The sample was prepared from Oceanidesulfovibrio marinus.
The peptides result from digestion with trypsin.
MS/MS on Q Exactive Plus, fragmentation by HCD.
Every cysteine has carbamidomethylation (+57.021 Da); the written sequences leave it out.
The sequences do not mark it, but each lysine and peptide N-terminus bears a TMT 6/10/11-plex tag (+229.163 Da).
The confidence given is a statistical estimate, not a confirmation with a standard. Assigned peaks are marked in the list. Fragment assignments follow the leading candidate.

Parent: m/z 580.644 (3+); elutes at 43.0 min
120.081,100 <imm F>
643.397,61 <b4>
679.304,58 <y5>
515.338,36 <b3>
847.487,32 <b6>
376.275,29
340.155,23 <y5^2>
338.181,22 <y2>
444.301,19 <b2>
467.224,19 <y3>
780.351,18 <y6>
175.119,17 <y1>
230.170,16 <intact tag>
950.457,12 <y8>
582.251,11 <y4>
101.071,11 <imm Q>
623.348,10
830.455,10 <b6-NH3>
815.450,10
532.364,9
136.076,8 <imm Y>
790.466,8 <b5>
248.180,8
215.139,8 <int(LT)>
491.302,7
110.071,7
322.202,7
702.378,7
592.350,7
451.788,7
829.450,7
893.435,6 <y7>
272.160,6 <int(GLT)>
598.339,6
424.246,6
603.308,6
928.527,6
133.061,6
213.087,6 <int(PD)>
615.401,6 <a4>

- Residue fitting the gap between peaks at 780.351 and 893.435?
  The separation is 113.084, consistent with leucine or isoleucine (L/I) at residue mass 113.084.

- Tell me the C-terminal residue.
  R, arginine.

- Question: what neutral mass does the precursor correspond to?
  Computed: 1738.910 Da. Method: (m/z − 1.00728) × 3.

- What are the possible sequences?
  TLAQFGLTPDEYR
Confidence: 99%

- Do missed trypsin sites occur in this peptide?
  None were missed.